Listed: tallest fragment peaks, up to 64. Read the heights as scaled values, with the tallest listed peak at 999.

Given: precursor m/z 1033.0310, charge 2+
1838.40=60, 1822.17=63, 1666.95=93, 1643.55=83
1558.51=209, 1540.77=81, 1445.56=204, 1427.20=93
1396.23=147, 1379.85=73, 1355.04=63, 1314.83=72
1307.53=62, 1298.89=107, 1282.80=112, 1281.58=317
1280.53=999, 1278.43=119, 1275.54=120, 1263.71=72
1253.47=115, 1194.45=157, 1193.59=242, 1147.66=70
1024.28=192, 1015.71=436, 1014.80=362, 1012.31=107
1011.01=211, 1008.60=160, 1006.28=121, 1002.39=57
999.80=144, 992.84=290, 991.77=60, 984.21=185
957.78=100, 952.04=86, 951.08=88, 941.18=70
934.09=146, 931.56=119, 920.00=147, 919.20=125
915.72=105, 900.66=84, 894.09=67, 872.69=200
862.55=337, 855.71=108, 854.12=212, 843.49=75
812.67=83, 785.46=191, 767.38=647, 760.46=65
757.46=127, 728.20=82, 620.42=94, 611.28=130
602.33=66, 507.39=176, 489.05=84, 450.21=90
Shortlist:
- EVIGETGVSGQQLFLGSDTK, probability 99%
Mods: none | Monoisotopic mass: 2064.0375 Da | Cleavages seen: 11 of 19 | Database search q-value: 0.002 | Protein's organism: Serendipita vermifera | Specificity: one end was not made by the enzyme | Residues the ladder does not order: E1-V2, E5-G7, G10-Q11, Q12-L13, S17-K20
Ion assignments:
y4 450.21
y5 507.39
y6-H2O 602.33
b6-H2O 611.28
y6 620.42
a8 757.46
y15-H2O++ 760.46
y7 767.38
b8 785.46
y17++ 862.55
y18++ 919.20
y9 1008.60
p-H2O++ 1024.28
y11 1193.59
y11 M+1 1194.45
y12-NH3 1263.71
y12 1280.53
y12 M+1 1281.58
b13 1298.89
y13 1379.85
b14 1445.56
b15-H2O 1540.77
y16 1666.95

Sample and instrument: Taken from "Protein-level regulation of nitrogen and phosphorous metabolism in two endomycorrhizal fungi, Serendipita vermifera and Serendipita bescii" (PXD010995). The sample material stems from Serendipita vermifera MAFF 305830. The sample: method: 2D LC-MS/MS, LTQ Orbitrap. The proteins had been digested by trypsin. Fragment masses are of low resolution, good to about 0.5 m/z.